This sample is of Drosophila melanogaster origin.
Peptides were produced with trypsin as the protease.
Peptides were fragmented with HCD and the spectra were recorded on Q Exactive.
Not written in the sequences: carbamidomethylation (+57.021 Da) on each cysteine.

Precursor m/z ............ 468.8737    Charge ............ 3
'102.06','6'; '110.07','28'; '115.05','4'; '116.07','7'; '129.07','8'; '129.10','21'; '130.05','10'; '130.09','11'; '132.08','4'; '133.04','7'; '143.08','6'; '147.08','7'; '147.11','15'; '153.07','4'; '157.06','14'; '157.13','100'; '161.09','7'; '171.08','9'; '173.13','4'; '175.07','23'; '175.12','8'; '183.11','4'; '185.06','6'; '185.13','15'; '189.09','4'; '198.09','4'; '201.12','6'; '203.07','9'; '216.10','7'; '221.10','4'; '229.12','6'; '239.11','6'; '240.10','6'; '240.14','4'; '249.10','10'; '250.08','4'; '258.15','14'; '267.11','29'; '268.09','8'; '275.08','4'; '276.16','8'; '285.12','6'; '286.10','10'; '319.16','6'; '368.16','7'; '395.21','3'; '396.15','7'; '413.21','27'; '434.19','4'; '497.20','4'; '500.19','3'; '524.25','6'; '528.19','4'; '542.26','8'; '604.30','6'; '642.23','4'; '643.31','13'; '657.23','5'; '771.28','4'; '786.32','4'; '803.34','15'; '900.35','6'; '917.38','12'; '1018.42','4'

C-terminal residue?
Lysine, symbol K.

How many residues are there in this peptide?
Its length is 12 residues.

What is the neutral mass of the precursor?
1403.599 Da; that is (m/z − 1.00728) times 3.

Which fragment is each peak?
147.11 -> y1 +K, 276.16 -> y2 +E, 413.21 -> y3 +H, 542.26 -> y4 +E, 643.31 -> y5 +T, 803.34 -> y6 +C, 917.38 -> y7 +N, 1018.42 -> y8 +T, 185.13 -> b2 +AL, 129.10 -> y1-H2O, 130.09 -> y1-NH3, 258.15 -> y2-H2O, 395.21 -> y3-H2O, 524.25 -> y4-H2O, 900.35 -> y7-NH3, 157.13 -> a2, 161.09 -> int(ST-CO), 171.08 -> int(ST-H2O), 175.07 -> int(DS-CO), 185.06 -> int(DS-H2O), 189.09 -> int(ST), 198.09 -> int(TN-H2O), 201.12 -> int(LD-CO), 203.07 -> int(DS), 216.10 -> int(TN), 229.12 -> int(LD), 239.11 -> int(EH-CO), 249.10 -> int(EH-H2O), 267.11 -> int(EH), 275.08 -> int(NC), 368.16 -> int(TEH), 396.15 -> int(EHE), 497.20 -> int(TEHE), 528.19 -> int(CTEH), 102.06 -> imm. E, 110.07 -> imm. H, 133.04 -> imm. C(cam)

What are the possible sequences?
1) ALDSTNCTEHEK, 0.99

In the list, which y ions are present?
y1, y2, y3, y4, y5, y6, y7 and y8.

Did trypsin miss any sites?
There are none.